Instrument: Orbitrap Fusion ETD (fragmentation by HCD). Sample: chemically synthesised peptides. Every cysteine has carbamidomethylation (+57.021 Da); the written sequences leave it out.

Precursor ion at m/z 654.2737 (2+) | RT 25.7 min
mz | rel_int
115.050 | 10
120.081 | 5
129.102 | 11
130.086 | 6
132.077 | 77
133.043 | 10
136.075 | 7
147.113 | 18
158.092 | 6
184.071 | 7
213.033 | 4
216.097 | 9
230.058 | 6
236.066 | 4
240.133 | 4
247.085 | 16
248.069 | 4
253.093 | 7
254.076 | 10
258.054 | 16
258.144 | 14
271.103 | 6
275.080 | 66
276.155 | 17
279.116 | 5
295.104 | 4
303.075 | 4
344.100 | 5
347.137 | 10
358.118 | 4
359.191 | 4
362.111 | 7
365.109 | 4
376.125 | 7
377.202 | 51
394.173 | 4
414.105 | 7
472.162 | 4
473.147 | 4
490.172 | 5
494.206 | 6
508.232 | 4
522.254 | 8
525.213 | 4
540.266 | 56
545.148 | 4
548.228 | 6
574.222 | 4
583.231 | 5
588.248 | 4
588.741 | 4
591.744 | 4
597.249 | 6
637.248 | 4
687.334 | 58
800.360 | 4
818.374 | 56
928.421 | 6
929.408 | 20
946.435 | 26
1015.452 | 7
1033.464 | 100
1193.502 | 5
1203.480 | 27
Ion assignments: F immonium (120.081) | y(1)-H2O (129.102) | y(1)-NH3 (130.086) | C(cam) immonium (133.043) | Y immonium (136.075) | y(1) (147.113) | internal SQ (216.097) | internal CS-H2O (230.058) | a(2) (247.085) | internal CS (248.069) | b(2)-NH3 (258.054) | y(2)-H2O (258.144) | b(2) (275.080) | y(2) (276.155) | internal MF (279.116) | b(3)-H2O (344.100) | internal SQM (347.137) | internal CSQ-H2O (358.118) | y(3)-H2O (359.191) | b(3) (362.111) | internal CSQ (376.125) | y(3) (377.202) | b(4)-H2O (472.162) | b(4)-NH3 (473.147) | b(4) (490.172) | internal SQMF (494.206) | y(8)-H2O^2 (508.232) | y(4)-H2O (522.254) | y(4) (540.266) | y(9)-H2O^2 (588.248) | y(9)-NH3^2 (588.741) | y(9)^2 (597.249) | y(5) (687.334) | y(6)-H2O (800.360) | y(6) (818.374) | y(7)-H2O (928.421) | y(7)-NH3 (929.408) | y(7) (946.435) | y(8)-H2O (1015.452) | y(8) (1033.464) | y(9) (1193.502)
Possible sequences:
#1 NCSQMFYTEK: 99%
Modifications: only the fixed ones; Calculated monoisotopic mass: 1306.5322 Da; Precursor mass error: +0.5 ppm; Share of listed intensity explained: 76%; Bond coverage: 9 of 9; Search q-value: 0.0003; Neutral mass: 1306.533 Da